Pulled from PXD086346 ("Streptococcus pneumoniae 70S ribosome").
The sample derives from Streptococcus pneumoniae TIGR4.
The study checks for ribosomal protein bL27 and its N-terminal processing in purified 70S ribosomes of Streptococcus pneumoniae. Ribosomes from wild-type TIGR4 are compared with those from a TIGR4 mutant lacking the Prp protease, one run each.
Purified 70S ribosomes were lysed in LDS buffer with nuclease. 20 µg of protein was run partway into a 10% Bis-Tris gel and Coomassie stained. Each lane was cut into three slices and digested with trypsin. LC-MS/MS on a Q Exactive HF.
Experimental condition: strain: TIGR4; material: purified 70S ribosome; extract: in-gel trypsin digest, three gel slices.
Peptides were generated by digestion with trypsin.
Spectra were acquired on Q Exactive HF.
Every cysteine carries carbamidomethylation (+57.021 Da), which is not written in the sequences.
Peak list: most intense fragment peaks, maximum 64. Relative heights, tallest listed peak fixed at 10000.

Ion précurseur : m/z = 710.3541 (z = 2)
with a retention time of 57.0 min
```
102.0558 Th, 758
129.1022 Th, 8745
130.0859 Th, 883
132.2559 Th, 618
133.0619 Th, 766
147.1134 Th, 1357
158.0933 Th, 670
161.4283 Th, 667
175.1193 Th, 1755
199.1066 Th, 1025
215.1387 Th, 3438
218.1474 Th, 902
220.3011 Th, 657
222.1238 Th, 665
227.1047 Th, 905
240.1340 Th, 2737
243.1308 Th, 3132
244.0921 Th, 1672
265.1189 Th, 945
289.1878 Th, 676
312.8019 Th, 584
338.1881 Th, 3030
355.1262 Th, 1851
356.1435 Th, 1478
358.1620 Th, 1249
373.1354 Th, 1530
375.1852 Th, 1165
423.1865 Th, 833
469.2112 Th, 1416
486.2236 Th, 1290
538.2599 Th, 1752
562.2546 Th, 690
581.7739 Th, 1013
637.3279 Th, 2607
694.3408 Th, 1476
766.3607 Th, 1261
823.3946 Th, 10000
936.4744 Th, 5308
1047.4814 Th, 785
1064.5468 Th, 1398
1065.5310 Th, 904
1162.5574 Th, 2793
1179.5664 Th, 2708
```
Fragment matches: y1 147.1134, y2 218.1474, y3 289.1878, y6 694.3408, y8 936.4744, y9 1065.5310, y10 1162.5574, y10^2 581.7739, y1-18 129.1022, y1-17 130.0859, y9-18 1047.4814, b2-18 240.1340, EPE internal 356.1435, imm(E) 102.0558
Best hit: KEPEEIFEEAAK
Estimated confidence: 99%
PTMs: none | Calculated monoisotopic mass: 1418.6929 Da | Taxon: Streptococcus pneumoniae | Order not shown by the fragments: K1-E2, E5-I6, F7-E9
Likely also present: IEDQLGEVAEYR, charge 2, m/z 711.35; its peaks: y1 175.1193, b3 358.1620, b4 486.2236, y4 538.2599, y5 637.3279, y7 823.3946, y10 1179.5664